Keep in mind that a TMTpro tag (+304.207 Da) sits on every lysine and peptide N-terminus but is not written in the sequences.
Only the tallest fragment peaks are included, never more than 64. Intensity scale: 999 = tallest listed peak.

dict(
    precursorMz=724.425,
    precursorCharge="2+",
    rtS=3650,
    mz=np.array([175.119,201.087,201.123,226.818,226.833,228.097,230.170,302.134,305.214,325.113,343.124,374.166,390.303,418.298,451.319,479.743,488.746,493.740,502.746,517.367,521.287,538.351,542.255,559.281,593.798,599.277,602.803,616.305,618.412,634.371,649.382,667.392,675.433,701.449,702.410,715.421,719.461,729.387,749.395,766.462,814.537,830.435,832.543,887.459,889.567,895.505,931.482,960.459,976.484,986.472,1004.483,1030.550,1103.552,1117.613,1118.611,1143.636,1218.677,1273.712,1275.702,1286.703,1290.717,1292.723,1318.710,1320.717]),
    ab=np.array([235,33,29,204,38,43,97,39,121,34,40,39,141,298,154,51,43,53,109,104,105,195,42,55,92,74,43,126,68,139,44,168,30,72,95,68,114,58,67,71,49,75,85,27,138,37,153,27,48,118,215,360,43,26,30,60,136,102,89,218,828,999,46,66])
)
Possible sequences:
1. IVTTLGPATDR	very strong, 99%
Matched intensity: 33%
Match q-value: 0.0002
Neutral mass: 1446.835 Da
Residues whose order the peaks leave open: P7-D10
Explained peaks: y1 (175.119); intact tag (305.214); y3-NH3 (374.166); a1 (390.303); b1 (418.298); b2 (517.367); y5-NH3 (542.255); y5 (559.281); y6-NH3 (599.277); y6 (616.305); b3 (618.412); b4-H2O (701.449); prec-H2O++ (715.421); b4 (719.461); y7 (729.387); b5-H2O (814.537); y8 (830.435); b5 (832.543); b6 (889.567); y9 (931.482); y10 (1030.550)

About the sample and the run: Cleaved with trypsin. Mass spectrometer: Orbitrap Fusion Lumos.